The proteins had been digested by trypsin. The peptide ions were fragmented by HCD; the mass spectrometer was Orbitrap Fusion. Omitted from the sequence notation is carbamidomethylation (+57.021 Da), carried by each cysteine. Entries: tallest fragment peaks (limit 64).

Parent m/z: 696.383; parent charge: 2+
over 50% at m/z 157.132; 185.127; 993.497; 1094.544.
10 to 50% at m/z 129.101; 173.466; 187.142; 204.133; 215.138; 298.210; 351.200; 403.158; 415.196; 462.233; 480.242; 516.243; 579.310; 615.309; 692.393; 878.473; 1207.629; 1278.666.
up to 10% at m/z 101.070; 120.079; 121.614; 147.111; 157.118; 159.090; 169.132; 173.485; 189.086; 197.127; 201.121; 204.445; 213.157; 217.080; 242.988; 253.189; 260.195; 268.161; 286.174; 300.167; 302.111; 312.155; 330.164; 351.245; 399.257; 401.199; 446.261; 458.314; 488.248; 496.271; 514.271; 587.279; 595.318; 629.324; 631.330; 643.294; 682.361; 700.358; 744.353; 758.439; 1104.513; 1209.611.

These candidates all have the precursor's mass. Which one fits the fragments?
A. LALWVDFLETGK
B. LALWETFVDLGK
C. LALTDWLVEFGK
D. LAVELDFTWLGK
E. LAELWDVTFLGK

C - LALTDWLVEFGK.

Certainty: confident
Assigned peaks:
y1 147.111
y2 204.133
y3 351.200
y4 480.242
y5 579.310
y6 692.393
y7 878.473
y8 993.497
y9 1094.544
y10 1207.629
y11 1278.666
b2 185.127
b3 298.210
b4 399.257
b6 700.358
y1-H2O 129.101
y4-H2O 462.233
y8-H2O++ 488.248
y10-H2O++ 595.318
b5-H2O 496.271
a2 157.132
internal LT-CO 187.142
internal TD-CO 189.086
internal LT-H2O 197.127
internal LV 213.157
internal LT 215.138
internal TD 217.080
internal ALT-H2O 268.161
internal ALT 286.174
internal WL 300.167
internal DW 302.111
internal LTD-H2O 312.155
internal LTD 330.164
internal ALTD 401.199
internal TDW 403.158
internal DWL 415.196
internal LTDW 516.243
Imm-F 120.079
Imm-W 159.090